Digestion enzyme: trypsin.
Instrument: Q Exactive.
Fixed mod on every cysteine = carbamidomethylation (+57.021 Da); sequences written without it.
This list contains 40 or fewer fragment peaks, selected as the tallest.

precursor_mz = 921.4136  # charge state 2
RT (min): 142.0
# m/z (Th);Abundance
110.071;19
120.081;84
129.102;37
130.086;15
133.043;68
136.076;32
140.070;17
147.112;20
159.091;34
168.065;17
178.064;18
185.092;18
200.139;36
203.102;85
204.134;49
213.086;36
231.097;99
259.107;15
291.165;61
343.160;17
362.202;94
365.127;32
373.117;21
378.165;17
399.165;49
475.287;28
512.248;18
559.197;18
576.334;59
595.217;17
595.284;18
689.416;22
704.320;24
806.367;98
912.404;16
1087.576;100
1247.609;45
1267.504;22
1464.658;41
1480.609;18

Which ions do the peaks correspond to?
- 120.081: immonium F
- 129.102: y1-18
- 130.086: y1-17
- 133.043: immonium C(cam)
- 147.112: y1
- 159.091: immonium W
- 203.102: a2
- 204.134: y2
- 213.086: b2-18
- 231.097: b2
- 291.165: y3
- 362.202: y4
- 365.127: internal FGC
- 373.117: internal CPD
- 378.165: b3
- 399.165: internal PDW
- 475.287: y5
- 512.248: internal PDWI
- 559.197: internal CPDW
- 576.334: y6
- 595.217: b5
- 689.416: y7
- 704.320: y12(2+)
- 806.367: y14(2+)
- 912.404: precursor-18(2+)
- 1087.576: y10
- 1247.609: y11
- 1464.658: y13
- 1480.609: b12

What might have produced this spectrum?
TEFGCCPDWITIASGK
Reliability: 99%

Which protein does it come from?
Papilin (Bma-mig-6, A0A4E9FM26), residues 844 to 859.